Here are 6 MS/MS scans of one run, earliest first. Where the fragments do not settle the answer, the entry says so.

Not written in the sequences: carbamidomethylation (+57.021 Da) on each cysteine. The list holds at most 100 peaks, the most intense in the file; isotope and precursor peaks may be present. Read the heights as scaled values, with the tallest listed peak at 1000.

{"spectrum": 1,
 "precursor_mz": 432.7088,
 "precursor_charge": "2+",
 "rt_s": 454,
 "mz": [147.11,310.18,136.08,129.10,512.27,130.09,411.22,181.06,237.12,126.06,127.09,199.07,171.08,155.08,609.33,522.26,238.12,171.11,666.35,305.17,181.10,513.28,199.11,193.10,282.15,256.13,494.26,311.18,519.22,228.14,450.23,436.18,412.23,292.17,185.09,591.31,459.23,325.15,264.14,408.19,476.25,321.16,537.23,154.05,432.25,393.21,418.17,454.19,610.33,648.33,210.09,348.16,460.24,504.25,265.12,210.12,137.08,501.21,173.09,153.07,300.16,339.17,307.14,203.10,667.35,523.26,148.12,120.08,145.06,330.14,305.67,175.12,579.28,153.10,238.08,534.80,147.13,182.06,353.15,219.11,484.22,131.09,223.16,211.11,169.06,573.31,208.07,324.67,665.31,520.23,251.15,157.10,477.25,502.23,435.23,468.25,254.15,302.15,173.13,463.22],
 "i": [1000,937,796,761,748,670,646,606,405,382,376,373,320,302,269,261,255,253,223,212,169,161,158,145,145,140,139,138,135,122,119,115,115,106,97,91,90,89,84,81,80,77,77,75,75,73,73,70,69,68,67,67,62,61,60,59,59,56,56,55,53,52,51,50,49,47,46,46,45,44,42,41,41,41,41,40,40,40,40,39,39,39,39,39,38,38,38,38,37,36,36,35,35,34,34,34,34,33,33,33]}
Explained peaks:
147.11,y1
310.18,y2
411.22,y3
512.27,y4
609.33,y5
305.17,y5^2
666.35,y6
199.07,b2
353.15,b4
454.19,b5
129.10,y1-18
130.09,y1-17
292.17,y2-18
393.21,y3-18
494.26,y4-18
591.31,y5-18
648.33,y6-18
324.67,y6-18^2
181.06,b2-18
238.08,b3-18
436.18,b5-18
537.23,b6-18
171.08,a2
325.15,a4
127.09,int GP-28
145.06,int SG
155.08,int GP
171.11,int PT-28
181.10,int PT-18
185.09,int TT-18
199.11,int PT
203.10,int TT
237.12,int TY-28
238.12,int GPT-18
256.13,int GPT
265.12,int TY
282.15,int PTT-18
300.16,int PTT
463.22,int PTTY
136.08,immonium Y
131.09,y1-17 M+1
137.08,immonium Y M+1
148.12,y1 M+1
182.06,b2-18 M+1
305.67,y5^2 M+1
311.18,y2 M+1
412.23,y3 M+1
513.28,y4 M+1
610.33,y5 M+1
667.35,y6 M+1
Shortlist:
1. (-18.01)-ESGPTTYK, probability 75%
2. other, probability 25%
Measured neutral mass: 863.403 Da

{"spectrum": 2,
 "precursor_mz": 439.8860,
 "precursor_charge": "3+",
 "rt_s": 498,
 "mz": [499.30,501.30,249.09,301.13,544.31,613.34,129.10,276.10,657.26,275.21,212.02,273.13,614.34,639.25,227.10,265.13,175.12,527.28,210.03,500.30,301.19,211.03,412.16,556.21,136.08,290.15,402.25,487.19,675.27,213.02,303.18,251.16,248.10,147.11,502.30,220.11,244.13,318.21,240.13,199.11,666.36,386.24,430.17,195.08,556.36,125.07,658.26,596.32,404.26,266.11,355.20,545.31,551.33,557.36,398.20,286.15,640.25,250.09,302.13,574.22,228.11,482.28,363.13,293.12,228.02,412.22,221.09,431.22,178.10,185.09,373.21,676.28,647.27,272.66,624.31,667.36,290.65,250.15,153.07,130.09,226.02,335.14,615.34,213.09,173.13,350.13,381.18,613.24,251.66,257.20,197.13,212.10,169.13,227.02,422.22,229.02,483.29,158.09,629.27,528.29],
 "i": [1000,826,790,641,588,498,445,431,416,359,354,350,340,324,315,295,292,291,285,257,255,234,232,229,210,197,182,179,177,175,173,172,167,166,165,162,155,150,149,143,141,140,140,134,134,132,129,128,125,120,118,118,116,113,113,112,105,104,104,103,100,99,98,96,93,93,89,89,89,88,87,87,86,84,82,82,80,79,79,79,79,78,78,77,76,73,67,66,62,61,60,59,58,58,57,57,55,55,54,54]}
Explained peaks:
147.11,y1
318.21,y2
544.31,y4
272.66,y4^2
301.13,b2
430.17,b3
487.19,b4
574.22,b5
675.27,b6
129.10,y1-18
130.09,y1-17
301.19,y2-17
527.28,y4-17
412.16,b3-18
556.21,b5-18
657.26,b6-18
273.13,a2
350.13,int YEG
398.20,int PEK(+43.01)
136.08,immonium Y
302.13,b2 M+1
528.29,y4-17 M+1
545.31,y4 M+1
676.28,b6 M+1
Shortlist:
1. HYEGSTVPEK(+43.01)K, probability 90%
Error: +0.1 ppm | Source protein: Haptoglobin (HP, P00738) | Organism: Homo sapiens | Measured neutral mass: 1316.636 Da

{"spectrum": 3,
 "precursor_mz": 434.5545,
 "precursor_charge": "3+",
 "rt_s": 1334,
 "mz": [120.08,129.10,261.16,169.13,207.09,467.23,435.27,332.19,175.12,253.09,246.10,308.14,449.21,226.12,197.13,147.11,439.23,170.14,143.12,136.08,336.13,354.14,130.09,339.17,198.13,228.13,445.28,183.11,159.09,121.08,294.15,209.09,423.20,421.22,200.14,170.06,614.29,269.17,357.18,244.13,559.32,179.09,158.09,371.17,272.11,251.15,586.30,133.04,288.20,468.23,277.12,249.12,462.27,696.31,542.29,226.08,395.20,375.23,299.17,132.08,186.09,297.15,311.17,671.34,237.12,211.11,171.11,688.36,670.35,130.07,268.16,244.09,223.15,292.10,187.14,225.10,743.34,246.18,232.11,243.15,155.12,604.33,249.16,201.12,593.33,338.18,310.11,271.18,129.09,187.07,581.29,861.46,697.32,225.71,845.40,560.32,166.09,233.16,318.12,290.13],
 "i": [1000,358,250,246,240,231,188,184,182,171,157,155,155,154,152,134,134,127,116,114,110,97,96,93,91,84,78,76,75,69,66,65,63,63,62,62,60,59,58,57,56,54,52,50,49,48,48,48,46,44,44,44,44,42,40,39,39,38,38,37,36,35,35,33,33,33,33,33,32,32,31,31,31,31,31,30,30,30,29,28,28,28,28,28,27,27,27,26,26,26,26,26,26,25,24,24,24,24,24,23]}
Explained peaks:
147.11,y1
261.16,y2
332.19,y3
445.28,y4
559.32,y5
688.36,y6
253.09,b2
354.14,b3
467.23,b4
614.29,b5
743.34,b6
129.10,y1-18
130.09,y1-17
243.15,y2-18
244.13,y2-17
542.29,y5-17
670.35,y6-18
671.34,y6-17
336.13,b3-18
449.21,b4-18
225.10,a2
439.23,a4
299.17,int NLA
339.17,int ENL-18
357.18,int ENL
120.08,immonium F
121.08,immonium F M+1
468.23,b4 M+1
560.32,y5 M+1
Shortlist:
1. (+27.99)-HSTIFENLANK, probability 55%
2. HS(+27.99)TIFENLANK, probability 25%
3. HST(+27.99)IFENLANK, probability 5%
Source protein: Serotransferrin (TF, P02787) | Organism: Homo sapiens | Measured neutral mass: 1300.642 Da

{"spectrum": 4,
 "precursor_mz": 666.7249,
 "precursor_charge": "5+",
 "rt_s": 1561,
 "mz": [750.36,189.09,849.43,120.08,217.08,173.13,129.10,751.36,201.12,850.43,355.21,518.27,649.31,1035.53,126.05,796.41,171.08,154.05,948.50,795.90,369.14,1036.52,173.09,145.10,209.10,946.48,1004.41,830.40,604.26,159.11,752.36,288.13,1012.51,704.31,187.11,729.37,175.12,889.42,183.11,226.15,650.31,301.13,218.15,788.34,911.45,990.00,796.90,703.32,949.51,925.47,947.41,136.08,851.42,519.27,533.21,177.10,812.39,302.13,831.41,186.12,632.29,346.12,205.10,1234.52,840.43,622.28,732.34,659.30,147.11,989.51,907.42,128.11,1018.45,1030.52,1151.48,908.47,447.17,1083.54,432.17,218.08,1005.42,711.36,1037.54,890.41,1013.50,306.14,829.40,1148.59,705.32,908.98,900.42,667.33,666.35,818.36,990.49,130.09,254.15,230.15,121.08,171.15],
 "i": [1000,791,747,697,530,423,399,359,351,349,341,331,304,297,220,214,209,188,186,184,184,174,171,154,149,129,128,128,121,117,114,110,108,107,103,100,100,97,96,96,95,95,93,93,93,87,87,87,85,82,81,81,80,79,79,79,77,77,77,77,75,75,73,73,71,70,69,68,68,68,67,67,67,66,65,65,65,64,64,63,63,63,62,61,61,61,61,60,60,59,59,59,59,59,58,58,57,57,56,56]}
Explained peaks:
147.11,y1
218.15,y2
355.21,y3
518.27,y4
649.31,y5
750.36,y6
849.43,y7
948.50,y8
1035.53,y9
1148.59,y10
989.51,y19^2
217.08,b2
346.12,b3
447.17,b4
288.13,b5^2
704.31,b6
818.36,b7
1004.41,b9
1151.48,b10
632.29,b18^3
129.10,y1-18
130.09,y1-17
201.12,y2-17
732.34,y6-18
1030.52,y20-17^2
1234.52,b11-18
189.09,a2
145.10,int TA-28
159.11,int SV-28
173.09,int TA
177.10,int GF-28
186.12,int GK
187.11,int SV
205.10,int GF
209.10,int HA
230.15,int TK
301.13,int YH
302.13,int TAE
306.14,int GFT
432.17,int MYH
120.08,immonium F
136.08,immonium Y
121.08,immonium F M+1
218.08,b2 M+1
519.27,y4 M+1
650.31,y5 M+1
705.32,b6 M+1
751.36,y6 M+1
752.36,y6 M+2
850.43,y7 M+1
949.51,y8 M+1
990.00,y19^2 M+1
1005.42,b9 M+1
1036.52,y9 M+1
Shortlist:
1. SEETKENEGFTVTAEGKGQGTLSVVTMYHAK picked at isotope +1, probability 75%
2. SEETKENEGFTVTAEGKGQ(+0.98)GTLSVVTMYHAK, probability 15%
Source protein: Complement C3 (C3, P01024) | Organism: Homo sapiens | Measured neutral mass: 3328.588 Da (M+1 peak)

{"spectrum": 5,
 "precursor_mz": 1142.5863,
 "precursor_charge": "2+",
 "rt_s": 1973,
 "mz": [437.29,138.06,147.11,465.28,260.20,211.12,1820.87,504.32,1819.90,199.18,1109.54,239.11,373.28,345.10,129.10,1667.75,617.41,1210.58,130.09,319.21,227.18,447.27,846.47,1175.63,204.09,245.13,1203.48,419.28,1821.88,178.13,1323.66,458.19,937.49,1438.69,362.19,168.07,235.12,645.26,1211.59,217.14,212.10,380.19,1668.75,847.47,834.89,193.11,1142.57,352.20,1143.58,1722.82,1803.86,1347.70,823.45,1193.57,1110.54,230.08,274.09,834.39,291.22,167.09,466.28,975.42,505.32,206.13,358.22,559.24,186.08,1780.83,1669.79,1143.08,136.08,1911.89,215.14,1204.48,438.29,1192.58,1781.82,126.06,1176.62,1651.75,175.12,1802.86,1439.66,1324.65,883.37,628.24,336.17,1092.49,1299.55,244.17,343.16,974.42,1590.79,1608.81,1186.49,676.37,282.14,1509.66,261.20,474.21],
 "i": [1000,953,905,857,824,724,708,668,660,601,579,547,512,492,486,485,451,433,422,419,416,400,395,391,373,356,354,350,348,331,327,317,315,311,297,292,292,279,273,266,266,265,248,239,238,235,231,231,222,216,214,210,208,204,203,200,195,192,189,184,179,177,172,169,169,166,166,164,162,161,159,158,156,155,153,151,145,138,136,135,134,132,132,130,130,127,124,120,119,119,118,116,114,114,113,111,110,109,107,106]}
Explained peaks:
147.11,y1
260.20,y2
373.28,y3
504.32,y4
617.41,y5
846.47,y7
1175.63,y10
1347.70,y12
1608.81,y14
1722.82,y15
1819.90,y16
227.18,b2
465.28,b4
676.37,b6
823.45,b7
937.49,b8
1109.54,b10
1210.58,b11
1323.66,b12
1438.69,b13
1667.75,b15
834.39,b15^2
1780.83,b16
1911.89,b17
129.10,y1-18
130.09,y1-17
1590.79,y14-18
1802.86,y16-17
447.27,b4-18
1092.49,b10-17
1192.58,b11-18
1193.57,b11-17
199.18,a2
437.29,a4
211.12,int TH-28
212.10,int PN
215.14,int IT
217.14,int IM-28
230.08,int DN
235.12,int HP
239.11,int TH
245.13,int IM
336.17,int THP
343.16,int LDN
345.10,int DND
352.20,int ITH
358.22,int IML
458.19,int LDND
645.26,int PNFNGN(+0.98)
261.20,y2 M+1
438.29,a4 M+1
466.28,b4 M+1
505.32,y4 M+1
834.89,b15^2 M+1
847.47,y7 M+1
1110.54,b10 M+1
1176.62,y10 M+1
1211.59,b11 M+1
1668.75,b15 M+1
1803.86,y16-17 M+1
Shortlist:
1. IITHPNFNGN(+0.98)TLDNDIMLIK, probability 80%
2. IITHPNFN(+0.98)GNTLDNDIMLIK, probability 20%
Source protein: Trypsin (P00761) | Organism: Sus scrofa | Measured neutral mass: 2283.158 Da

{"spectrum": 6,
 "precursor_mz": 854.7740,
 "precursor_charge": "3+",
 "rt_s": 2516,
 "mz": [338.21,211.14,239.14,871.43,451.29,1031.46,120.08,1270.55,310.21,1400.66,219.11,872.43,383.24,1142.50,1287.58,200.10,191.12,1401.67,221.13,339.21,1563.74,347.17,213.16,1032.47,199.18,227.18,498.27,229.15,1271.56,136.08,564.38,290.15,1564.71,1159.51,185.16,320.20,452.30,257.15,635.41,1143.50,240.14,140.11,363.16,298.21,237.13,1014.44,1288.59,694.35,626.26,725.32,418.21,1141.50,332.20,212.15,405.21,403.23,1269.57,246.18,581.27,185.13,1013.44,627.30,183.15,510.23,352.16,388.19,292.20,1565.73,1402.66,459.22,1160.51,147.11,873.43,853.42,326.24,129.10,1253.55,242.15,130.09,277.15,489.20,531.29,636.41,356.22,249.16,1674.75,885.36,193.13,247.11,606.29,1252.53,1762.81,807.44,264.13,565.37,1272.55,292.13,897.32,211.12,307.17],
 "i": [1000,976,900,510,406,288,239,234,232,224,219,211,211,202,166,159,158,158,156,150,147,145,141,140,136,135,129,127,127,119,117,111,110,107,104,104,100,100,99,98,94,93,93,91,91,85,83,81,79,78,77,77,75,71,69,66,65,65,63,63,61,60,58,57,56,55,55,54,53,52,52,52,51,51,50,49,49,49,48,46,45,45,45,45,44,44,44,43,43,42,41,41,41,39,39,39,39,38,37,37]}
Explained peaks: no assignments
Shortlist: unassigned
Measured neutral mass: 2561.300 Da

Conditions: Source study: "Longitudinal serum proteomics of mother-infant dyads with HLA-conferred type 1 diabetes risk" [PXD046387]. Sample organism: Homo sapiens. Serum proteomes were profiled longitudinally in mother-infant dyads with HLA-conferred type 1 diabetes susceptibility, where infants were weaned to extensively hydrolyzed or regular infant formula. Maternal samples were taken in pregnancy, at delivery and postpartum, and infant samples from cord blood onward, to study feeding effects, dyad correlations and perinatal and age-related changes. Serum diluted in 8 M urea, reduced (DTT), alkylated (IAA), trypsin digested, SepPak desalted; 500 ng on EASY-nLC 1200 with 40 cm C18 column, Q Exactive HF, data-dependent top-15 HCD. Experimental condition: material: serum; clinical group: HLA-conferred type 1 diabetes risk; time: time of delivery. Proteins were proteolysed with trypsin. How were the spectra acquired? On Q Exactive HF, using HCD.